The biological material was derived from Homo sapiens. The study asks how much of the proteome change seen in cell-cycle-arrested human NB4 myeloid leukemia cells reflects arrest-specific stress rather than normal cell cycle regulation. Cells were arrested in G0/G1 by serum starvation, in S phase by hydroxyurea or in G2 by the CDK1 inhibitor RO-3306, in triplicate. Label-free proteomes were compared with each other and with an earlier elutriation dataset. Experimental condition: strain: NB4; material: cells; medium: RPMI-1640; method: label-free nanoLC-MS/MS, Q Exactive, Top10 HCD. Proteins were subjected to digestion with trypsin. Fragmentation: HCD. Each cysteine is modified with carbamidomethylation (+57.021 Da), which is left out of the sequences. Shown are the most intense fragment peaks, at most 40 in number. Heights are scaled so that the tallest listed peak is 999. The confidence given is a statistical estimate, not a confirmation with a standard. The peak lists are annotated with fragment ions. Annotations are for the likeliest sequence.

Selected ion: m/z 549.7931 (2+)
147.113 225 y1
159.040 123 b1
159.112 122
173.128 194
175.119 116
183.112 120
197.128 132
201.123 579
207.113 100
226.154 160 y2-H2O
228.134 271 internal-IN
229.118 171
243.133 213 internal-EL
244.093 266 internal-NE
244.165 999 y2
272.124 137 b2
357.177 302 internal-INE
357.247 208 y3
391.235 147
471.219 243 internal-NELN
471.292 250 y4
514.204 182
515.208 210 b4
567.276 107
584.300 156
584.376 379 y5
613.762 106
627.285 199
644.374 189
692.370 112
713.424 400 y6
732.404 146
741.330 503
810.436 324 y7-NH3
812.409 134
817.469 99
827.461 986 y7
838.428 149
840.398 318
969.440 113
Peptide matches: {"[Carbamyl]-DINELNLPK": "99%"}
Formula: C47H79N13O17 | Calculated monoisotopic mass: 1097.5717 Da | Share of listed intensity explained: 58% | Bond coverage: 8 of 8 | Taxon: Homo sapiens | Precursor neutral mass: 1097.572 Da | Stretches of unproven order: none